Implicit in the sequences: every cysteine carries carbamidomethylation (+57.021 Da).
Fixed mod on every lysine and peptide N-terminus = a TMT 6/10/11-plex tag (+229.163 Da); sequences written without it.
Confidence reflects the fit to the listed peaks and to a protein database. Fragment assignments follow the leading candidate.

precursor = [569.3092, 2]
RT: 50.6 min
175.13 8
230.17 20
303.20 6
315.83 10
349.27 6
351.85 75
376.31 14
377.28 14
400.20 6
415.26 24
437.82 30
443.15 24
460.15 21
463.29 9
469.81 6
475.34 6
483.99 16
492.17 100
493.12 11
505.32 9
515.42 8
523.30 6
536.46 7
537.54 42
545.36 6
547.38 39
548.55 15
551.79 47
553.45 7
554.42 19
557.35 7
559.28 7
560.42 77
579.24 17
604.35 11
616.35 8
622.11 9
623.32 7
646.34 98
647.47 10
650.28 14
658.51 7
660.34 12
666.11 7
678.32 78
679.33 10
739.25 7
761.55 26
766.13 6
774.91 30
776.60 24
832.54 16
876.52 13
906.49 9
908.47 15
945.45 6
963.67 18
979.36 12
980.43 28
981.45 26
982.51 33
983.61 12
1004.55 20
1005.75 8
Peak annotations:
175.13,y1+ +R
460.15,y4+ +PTS
559.28,y5+ +V
646.34,y6+ +S
761.55,y7+ +D
377.28,b1+ +F
492.17,b2+ +D
579.24,b3+ +S
678.32,b4+ +V
876.52,b6+ +PT
443.15,y4-NH3+
660.34,b4-H2O+
945.45,b7-H2O+
349.27,a1+
560.42,precursor-H2O++
493.12,b2+ M+1
647.47,y6+ M+1
679.33,b4+ M+1
Peptide call: FDSVPTSR
Estimated probability: 0.99
Alternative assignments: -
Modifications: only the fixed ones; Calculated monoisotopic mass: 1136.6029 Da; Precursor mass error: +0.9 ppm; Backbone bonds with an ion: 6 of 7; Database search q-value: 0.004; Measured neutral mass: 1136.604 Da; Specificity: one end was not made by the enzyme

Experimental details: The sample was sourced from Homo sapiens. The sample: material: bronchoalveolar lavage fluid supernatant; mixed groups: active TB pretreatment and end of treatment in one TMT set; extract: albumin and IgG depleted, C18 StageTip fractionated peptides; fraction: fraction 3. Enzymatic digestion was performed using trypsin. Fragmentation was carried out by CID, with Orbitrap Fusion Lumos as the instrument. Low-resolution MS/MS; allow 0.5 m/z on fragment masses.